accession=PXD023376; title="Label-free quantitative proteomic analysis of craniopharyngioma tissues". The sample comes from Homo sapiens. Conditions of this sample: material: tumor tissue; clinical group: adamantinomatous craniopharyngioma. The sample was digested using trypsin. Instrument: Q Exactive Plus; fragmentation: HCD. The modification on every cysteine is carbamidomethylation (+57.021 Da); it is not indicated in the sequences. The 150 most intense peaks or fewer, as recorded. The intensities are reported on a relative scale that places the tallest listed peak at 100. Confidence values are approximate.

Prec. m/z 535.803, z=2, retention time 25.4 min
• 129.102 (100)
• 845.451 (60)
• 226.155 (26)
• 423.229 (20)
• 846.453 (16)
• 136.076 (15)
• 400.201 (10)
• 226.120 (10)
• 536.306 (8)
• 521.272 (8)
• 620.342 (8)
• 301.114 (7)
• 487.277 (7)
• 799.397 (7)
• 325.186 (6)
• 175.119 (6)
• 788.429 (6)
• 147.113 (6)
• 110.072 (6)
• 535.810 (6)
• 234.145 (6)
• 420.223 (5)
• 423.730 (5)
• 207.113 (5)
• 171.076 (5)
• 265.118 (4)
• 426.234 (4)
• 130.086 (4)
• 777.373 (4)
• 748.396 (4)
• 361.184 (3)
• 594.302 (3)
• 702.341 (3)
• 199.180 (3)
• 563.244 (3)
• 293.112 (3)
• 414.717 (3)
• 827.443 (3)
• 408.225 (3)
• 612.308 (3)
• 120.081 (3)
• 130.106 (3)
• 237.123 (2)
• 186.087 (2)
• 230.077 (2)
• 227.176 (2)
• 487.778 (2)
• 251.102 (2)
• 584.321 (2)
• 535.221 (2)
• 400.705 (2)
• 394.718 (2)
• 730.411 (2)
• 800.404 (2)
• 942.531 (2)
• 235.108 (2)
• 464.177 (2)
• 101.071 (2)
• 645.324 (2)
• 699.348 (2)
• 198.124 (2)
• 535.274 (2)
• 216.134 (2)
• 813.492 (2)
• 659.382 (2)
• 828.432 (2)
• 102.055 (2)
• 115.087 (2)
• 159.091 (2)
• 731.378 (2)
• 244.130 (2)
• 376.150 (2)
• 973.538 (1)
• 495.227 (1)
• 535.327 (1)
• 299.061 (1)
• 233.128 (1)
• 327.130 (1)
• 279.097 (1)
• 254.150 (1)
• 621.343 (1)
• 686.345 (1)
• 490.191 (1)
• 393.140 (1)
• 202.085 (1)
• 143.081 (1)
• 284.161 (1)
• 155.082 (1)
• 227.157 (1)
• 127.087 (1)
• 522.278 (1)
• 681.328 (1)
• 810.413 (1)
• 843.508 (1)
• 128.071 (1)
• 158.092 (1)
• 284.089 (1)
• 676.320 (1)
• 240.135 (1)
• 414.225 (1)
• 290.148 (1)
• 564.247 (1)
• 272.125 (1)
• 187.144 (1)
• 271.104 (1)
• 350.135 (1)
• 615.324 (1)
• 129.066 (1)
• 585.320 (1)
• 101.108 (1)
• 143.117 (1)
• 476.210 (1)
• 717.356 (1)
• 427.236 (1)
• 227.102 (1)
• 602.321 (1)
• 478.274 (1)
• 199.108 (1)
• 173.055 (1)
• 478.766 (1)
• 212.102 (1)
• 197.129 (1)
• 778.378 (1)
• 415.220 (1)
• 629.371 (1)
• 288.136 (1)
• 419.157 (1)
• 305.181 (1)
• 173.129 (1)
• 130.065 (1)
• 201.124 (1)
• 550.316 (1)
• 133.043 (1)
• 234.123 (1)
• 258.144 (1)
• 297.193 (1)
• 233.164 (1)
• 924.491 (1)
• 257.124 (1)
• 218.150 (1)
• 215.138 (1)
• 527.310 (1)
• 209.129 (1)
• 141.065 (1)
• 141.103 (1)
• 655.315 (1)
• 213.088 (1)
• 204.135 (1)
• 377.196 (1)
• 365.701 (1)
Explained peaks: 147.113 is y1; 234.145 is y2; 420.223 is y3; 521.272 is y4; 620.342 is y5; 748.396 is y6; 845.451 is y7; 423.229 is y7^2+; 973.538 is y8; 487.277 is y8^2+; 226.155 is b2; 924.491 is b8; 129.102 is y1-H2O; 130.086 is y1-NH3; 216.134 is y2-H2O; 731.378 is y6-NH3; 365.701 is y6-H2O^2+; 827.443 is y7-H2O; 828.432 is y7-NH3; 414.225 is y7-H2O^2+; 414.717 is y7-NH3^2+; 478.274 is y8-H2O^2+; 478.766 is y8-NH3^2+; 209.129 is b2-NH3; 325.186 is internal PQV; 426.234 is internal PQVT; 699.348 is internal PQVTWS; 101.071 is imm Q; 101.108 is imm K; 159.091 is imm W; 130.106 is y1-H2O iso1; 227.157 is b2 iso1; 415.220 is y7-NH3^2+ iso1; 423.730 is y7^2+ iso1; 427.236 is internal PQVT iso1; 487.778 is y8^2+ iso1; 522.278 is y4 iso1; 621.343 is y5 iso1; 846.453 is y7 iso1
Possible peptides:
1. PKPQVTWSK [0.99]
PTMs: none; Monoisotopic mass: 1069.5920 Da; Share of listed intensity explained: 59%; Cleavages seen: 8 of 8; Specificity: one end was not made by the enzyme; Residues the ladder does not order: none